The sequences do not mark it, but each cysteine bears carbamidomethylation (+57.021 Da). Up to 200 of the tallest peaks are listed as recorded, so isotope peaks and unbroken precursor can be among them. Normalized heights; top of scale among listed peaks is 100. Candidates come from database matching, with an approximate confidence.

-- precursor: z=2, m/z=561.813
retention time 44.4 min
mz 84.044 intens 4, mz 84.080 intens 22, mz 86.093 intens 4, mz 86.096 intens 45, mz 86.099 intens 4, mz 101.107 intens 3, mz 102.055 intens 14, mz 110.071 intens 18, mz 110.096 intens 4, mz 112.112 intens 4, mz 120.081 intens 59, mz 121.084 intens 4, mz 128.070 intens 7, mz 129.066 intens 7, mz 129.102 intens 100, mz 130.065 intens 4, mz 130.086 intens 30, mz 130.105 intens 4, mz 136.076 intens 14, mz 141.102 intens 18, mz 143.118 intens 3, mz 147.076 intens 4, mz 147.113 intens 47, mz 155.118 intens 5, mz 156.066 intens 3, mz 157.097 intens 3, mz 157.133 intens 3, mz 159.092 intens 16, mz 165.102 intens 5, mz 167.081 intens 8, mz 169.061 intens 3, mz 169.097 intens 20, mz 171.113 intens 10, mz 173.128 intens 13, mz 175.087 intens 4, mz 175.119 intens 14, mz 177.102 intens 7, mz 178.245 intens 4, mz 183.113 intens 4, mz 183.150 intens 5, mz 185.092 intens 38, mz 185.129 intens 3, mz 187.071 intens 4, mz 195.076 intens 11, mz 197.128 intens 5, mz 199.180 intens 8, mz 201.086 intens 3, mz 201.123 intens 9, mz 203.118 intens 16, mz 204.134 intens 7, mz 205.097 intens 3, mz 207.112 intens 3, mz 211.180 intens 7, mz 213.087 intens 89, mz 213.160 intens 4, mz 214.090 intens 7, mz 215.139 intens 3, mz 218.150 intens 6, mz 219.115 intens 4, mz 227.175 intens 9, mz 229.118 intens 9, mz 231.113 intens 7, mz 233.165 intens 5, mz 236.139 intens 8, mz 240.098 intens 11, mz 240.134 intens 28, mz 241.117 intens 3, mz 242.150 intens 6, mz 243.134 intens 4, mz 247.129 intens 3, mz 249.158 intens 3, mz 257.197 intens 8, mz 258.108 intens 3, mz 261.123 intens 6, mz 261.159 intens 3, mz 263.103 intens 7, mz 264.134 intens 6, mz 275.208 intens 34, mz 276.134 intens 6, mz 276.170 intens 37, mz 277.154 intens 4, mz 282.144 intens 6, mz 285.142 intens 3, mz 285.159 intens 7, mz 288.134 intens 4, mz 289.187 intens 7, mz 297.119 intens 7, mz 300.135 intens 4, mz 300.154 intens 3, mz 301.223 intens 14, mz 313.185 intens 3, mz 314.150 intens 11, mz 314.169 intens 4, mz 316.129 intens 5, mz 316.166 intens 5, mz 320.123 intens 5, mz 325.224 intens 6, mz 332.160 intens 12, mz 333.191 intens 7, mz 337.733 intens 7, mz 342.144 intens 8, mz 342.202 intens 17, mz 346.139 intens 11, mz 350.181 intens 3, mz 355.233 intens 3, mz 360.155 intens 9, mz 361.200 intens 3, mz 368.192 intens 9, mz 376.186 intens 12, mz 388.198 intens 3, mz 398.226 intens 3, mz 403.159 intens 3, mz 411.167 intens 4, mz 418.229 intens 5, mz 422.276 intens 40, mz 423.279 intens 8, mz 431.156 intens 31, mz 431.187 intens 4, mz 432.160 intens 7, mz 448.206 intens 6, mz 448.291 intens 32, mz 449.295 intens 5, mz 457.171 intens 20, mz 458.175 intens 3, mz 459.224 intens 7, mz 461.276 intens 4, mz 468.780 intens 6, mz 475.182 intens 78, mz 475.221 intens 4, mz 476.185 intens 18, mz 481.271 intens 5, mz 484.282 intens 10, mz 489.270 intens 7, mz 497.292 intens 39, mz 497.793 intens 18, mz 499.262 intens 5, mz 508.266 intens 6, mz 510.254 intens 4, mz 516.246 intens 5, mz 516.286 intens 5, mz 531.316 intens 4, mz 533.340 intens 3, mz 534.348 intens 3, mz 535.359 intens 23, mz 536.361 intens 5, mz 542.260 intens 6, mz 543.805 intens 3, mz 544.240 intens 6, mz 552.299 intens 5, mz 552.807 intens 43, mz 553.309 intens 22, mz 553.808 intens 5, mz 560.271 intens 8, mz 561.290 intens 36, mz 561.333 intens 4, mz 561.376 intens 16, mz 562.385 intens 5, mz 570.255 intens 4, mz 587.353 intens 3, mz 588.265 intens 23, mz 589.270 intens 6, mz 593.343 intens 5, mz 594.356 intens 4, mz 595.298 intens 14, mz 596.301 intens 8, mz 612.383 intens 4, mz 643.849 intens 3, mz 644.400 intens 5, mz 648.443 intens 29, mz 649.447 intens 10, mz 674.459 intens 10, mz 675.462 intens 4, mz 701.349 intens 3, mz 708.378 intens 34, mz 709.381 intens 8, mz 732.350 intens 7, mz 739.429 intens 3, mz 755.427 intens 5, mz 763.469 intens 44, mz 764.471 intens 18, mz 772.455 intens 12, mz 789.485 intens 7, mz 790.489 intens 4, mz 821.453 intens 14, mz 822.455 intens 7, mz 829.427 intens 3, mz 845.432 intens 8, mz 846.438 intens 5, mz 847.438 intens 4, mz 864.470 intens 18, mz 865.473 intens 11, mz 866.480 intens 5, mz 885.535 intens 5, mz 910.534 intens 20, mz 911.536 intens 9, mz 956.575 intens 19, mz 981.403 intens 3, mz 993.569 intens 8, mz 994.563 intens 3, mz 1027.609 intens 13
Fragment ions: 84.04 = Imm-E-18, 84.08 = Imm-K-17, 86.10 = Imm-L/I, 101.11 = Imm-K, 102.06 = Imm-E, 120.08 = Imm-F, 121.08 = Imm-F+i, 128.07 = a1, 129.10 = y1-18, 130.09 = y1-17, 130.11 = y1-18+i, 147.11 = y1, 156.07 = b1, 177.10 = internal-GF-28, 185.09 = a2, 195.08 = b2-18, 199.18 = internal-LI-28, 201.12 = internal-DL-28, 205.10 = internal-GF, 213.09 = b2, 214.09 = b2+i, 227.18 = internal-LI, 229.12 = internal-DL, 233.17 = internal-IF-28, 257.20 = y2-18, 261.16 = internal-IF, 263.10 = internal-FD, 275.21 = y2, 276.17 = internal-FK, 320.12 = internal-GFD, 332.16 = a3, 342.14 = b3-18, 342.20 = internal-DLI, 360.16 = b3, 376.19 = internal-FDL, 422.28 = y3, 423.28 = y3+i, 457.17 = b4-18, 458.18 = b4-18+i, 475.18 = b4, 476.19 = b4+i, 484.28 = y8^2, 489.27 = internal-FDLI, 535.36 = y4, 536.36 = y4+i, 552.81 = precursor-18^2, 553.31 = precursor-18^2+i, 553.81 = precursor-18^2+2i, 560.27 = a5, 570.26 = b5-18, 588.27 = b5, 589.27 = b5+i, 648.44 = y5, 649.45 = y5+i, 701.35 = b6, 763.47 = y6, 764.47 = y6+i, 910.53 = y7, 911.54 = y7+i
Ranked matches:
* [+26.0157]-EGFDLIFKK [low]
Measured neutral mass: 1121.611 Da

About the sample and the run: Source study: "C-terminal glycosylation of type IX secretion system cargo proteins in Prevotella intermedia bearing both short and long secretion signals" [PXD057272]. The biological source of the sample is Prevotella intermedia ATCC 25611 = DSM 20706. The sample: strain: ATCC 25611; medium: brain-heart infusion and tryptic soy broth with hemin, vitamin K and cysteine; time: 24 h growth. Protein digestion was performed with trypsin. Analysis was carried out on Orbitrap Fusion Lumos.